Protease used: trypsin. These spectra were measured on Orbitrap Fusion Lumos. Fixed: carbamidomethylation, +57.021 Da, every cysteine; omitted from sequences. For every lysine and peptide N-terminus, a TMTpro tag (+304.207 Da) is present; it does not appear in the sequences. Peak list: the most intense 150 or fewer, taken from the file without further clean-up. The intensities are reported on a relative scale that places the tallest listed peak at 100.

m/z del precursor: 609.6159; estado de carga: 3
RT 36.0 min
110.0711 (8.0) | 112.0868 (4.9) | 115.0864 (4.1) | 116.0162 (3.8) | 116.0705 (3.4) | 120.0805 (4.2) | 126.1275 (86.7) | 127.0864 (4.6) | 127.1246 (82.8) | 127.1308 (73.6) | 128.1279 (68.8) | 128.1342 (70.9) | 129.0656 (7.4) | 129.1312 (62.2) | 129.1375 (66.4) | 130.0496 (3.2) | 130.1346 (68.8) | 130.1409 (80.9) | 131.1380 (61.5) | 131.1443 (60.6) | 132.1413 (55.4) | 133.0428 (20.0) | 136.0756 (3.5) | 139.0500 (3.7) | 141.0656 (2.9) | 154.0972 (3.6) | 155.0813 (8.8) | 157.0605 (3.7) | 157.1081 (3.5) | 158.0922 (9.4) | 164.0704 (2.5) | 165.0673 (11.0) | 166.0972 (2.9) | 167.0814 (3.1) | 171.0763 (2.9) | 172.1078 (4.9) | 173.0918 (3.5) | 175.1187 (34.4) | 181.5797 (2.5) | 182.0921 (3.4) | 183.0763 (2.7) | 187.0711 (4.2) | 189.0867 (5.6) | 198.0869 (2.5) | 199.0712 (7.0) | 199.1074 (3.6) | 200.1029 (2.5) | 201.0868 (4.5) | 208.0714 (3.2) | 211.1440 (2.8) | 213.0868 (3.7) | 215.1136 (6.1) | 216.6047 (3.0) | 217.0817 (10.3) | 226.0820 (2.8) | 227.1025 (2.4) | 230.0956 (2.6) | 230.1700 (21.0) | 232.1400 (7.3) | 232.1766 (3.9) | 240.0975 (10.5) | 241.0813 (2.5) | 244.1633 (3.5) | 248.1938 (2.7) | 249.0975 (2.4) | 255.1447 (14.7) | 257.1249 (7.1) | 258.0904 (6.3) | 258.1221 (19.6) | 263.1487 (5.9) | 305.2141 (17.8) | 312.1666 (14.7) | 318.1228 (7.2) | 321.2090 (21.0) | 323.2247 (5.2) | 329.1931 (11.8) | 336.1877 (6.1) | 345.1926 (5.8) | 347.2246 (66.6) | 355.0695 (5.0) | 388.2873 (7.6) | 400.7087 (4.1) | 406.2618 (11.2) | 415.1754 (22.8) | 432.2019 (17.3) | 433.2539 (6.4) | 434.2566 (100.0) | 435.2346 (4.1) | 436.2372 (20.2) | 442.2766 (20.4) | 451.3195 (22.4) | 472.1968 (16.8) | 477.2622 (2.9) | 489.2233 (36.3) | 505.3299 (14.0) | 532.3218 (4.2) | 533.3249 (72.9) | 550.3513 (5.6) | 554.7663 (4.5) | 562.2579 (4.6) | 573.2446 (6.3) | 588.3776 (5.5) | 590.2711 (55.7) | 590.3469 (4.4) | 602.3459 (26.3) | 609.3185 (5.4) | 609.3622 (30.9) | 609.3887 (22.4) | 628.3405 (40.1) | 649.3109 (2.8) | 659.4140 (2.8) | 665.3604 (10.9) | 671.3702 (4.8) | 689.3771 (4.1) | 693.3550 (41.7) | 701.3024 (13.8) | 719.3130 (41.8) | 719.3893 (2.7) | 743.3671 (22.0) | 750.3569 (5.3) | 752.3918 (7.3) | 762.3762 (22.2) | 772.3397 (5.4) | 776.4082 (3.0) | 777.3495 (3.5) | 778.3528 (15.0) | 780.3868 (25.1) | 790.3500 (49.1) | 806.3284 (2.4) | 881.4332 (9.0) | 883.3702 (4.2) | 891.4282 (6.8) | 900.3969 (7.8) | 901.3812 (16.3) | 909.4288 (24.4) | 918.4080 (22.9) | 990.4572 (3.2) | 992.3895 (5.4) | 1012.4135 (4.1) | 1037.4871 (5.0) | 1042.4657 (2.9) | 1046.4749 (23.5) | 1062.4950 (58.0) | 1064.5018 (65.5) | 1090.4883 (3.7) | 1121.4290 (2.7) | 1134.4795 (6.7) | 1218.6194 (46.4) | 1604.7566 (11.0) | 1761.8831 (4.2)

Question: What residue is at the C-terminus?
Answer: Arginine (R)

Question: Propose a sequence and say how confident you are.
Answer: EVCSEQAETGPCR (firm)

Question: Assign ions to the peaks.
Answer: 112.09 = R-NH3 immonium; 126.13 = tag reporter; 127.09 = internal GP-CO; 127.12 = tag reporter; 127.13 = tag reporter; 128.13 = tag reporter; 128.13 = tag reporter; 129.13 = tag reporter; 129.14 = tag reporter; 130.13 = tag reporter; 130.14 = tag reporter; 131.14 = tag reporter; 131.14 = tag reporter; 132.14 = tag reporter; 133.04 = C(cam) immonium; 155.08 = internal GP; 157.11 = y1-H2O; 158.09 = y1-NH3; 172.11 = internal QA-CO; 173.09 = internal AE-CO; 175.12 = y1; 183.08 = internal AE-H2O; 189.09 = internal SE-CO; 199.07 = internal SE-H2O; 200.10 = internal QA; 201.09 = internal AE; 216.60 = y3²⁺; 217.08 = internal SE; 230.10 = internal PC-CO; 258.09 = internal PC; 305.21 = cleaved tag; 318.12 = y2-NH3; 406.26 = a1; 415.18 = y3-NH3; 432.20 = y3; 434.26 = b1; 472.20 = y4-NH3; 489.22 = y4; 505.33 = a2; 533.32 = b2; 573.24 = y5-NH3; 590.27 = y5; 665.36 = a3; 693.36 = b3; 701.30 = y6-H2O; 719.31 = y6; 752.39 = a4; 762.38 = b4-H2O; 772.34 = y7-H2O; 780.39 = b4; 790.35 = y7; 881.43 = a5; 900.40 = y8-H2O; 901.38 = y8-NH3; 909.43 = b5; 918.41 = y8; 1037.49 = b6; 1134.48 = y10
Another precursor seems to contribute: GDDGEIGPR/2 at m/z 610.32, with 329.19 = y3; 442.28 = y4; 477.26 = b2; 628.34 = y6; 649.31 = b4; 743.37 = y7; 778.35 = b5